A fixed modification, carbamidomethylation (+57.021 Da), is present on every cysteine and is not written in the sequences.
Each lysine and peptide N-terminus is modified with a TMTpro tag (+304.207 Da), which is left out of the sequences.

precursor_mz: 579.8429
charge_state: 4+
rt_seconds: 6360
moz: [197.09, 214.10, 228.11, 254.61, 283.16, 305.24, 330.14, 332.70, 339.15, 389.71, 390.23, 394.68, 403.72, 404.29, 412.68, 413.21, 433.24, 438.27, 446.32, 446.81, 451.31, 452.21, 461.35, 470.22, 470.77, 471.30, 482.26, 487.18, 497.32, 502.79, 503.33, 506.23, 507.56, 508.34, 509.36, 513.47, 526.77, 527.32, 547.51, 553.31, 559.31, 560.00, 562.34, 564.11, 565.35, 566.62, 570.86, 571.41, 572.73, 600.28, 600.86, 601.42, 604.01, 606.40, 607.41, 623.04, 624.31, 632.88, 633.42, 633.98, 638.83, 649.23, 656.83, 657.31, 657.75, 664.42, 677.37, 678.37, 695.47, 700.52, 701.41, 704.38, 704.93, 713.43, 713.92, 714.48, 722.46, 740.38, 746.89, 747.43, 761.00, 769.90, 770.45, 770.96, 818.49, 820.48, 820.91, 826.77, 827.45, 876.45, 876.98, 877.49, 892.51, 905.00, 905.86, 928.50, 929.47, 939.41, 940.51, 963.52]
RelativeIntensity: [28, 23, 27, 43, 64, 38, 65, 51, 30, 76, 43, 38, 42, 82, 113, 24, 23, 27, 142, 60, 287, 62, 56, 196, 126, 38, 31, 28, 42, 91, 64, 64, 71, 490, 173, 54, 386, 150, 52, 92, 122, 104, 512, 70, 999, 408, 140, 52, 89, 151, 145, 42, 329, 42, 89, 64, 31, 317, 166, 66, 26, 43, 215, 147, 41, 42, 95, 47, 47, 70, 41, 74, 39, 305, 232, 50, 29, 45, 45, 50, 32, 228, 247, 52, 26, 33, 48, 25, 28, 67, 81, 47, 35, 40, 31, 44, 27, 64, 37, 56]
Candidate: VTTAM(ox)DLFLLLNVGGK
ID confidence: very strong, 99%
Elemental formula: C93[13C]14H180N20[15N]4O29S
Calculated mass: 2315.3420 Da
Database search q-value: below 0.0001
Protein: O-methyltransferase (KY5_6672c, A0A291QIR9)
Location: 291-306
Neutral mass: 2315.342 Da
Residues the ladder does not order: M5-D6
Ions assigned: b1 (404.29) | y6 2+ (446.32) | y1 (451.31) | y1 iso1 (452.21) | y7 2+ (502.79) | y2 (508.34) | y2 iso1 (509.36) | b7 2+ (526.77) | y8 2+ (559.31) | y3 (565.35) | b8 2+ (600.28) | b3 (606.40) | y9 2+ (632.88) | b9 2+ (656.83) | y4 (664.42) | b4 (677.37) | b4 iso1 (678.37) | b10 2+ (713.43) | b11 2+ (769.90) | b13 2+ (876.98) | b6 (939.41) | b6 iso1 (940.51)

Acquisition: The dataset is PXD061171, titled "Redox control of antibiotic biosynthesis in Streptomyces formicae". The analysed material came from Streptomyces formicae. Sample conditions: material: whole-cell biomass; medium: SFM agar; time: 5 days growth. The protease used was trypsin. Fragmentation was carried out by CID, with Orbitrap Eclipse as the instrument. Fragment m/z values are accurate only to about 0.5.